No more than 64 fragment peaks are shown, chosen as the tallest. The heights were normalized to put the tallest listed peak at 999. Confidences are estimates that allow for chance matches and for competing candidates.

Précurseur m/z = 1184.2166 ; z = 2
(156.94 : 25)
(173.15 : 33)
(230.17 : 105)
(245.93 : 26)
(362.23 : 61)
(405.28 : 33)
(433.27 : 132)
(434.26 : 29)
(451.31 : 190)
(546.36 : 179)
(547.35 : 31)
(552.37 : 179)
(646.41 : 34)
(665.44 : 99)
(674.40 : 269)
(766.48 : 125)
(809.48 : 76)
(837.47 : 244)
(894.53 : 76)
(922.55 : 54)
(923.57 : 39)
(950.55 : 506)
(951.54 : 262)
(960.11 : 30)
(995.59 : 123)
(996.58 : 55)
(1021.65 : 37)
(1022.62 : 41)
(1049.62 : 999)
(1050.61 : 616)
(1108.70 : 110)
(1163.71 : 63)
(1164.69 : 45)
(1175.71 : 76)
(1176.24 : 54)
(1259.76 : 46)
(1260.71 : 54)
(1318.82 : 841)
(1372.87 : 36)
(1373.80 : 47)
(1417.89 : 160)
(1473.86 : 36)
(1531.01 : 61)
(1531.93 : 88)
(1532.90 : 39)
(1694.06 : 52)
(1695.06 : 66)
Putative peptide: (tmtpro)-GALQYLVPILTQTLTK(tmtpro)
How sure: confident, 99%
Other candidates: none found
Mods: a TMTpro tag on the N-terminus and a TMTpro tag on K16 | Chemical formula: C98[13C]14H189N21[15N]4O29 | Theoretical neutral mass: 2366.4434 Da | Precursor mass error: -10.5 ppm | Explained intensity: 70% | Backbone bonds with an ion: 14 of 15 | Observed mass: 2366.419 Da
Peaks accounted for:
ion	m/z
b1	362.23
a2	405.28
b2	433.27
y1	451.31
b3	546.36
y2	552.37
y3	665.44
b4	674.40
y4	766.48
a5	809.48
b5	837.47
b6	950.55
y6	995.59
b7	1049.62
y7	1108.70
precursor-NH3(2+)	1175.71
b9	1259.76
y9	1318.82
y10	1417.89
b11	1473.86
y12	1694.06
y12 isotope	1695.06

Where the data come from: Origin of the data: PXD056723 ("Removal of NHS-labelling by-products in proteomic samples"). Species in the dataset: Homo sapiens and Bos taurus. Sample details: strain: Expi293; material: cell line tryptic peptides; treatment: Tris quench. Protein cleavage by trypsin. Fragmentation was carried out by HCD, with Orbitrap Ascend as the instrument.